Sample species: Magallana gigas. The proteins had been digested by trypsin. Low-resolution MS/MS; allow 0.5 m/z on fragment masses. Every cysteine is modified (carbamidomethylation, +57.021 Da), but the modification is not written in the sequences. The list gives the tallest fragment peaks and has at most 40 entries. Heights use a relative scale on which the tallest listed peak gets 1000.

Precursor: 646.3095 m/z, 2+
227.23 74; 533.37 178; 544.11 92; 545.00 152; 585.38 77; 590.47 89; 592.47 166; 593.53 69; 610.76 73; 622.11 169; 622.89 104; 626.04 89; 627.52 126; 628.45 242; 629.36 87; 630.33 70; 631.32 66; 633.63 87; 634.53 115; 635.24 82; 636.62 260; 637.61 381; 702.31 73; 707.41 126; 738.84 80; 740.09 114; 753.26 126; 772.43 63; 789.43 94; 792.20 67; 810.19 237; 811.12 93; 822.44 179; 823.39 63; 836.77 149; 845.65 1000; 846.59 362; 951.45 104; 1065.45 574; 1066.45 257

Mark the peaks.
227.23 is b(2); 533.37 is y(9)(2+); 585.38 is b(5); 637.61 is p-H2O(2+); 707.41 is y(6); 822.44 is y(7); 823.39 is y(7) M+1; 951.45 is y(8); 1065.45 is y(9); 1066.45 is y(9) M+1

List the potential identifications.
IINEDYDNPAK
Posterior probability: 0.99

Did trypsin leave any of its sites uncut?
Missed cleavages: none.

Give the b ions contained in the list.
b2 and b5.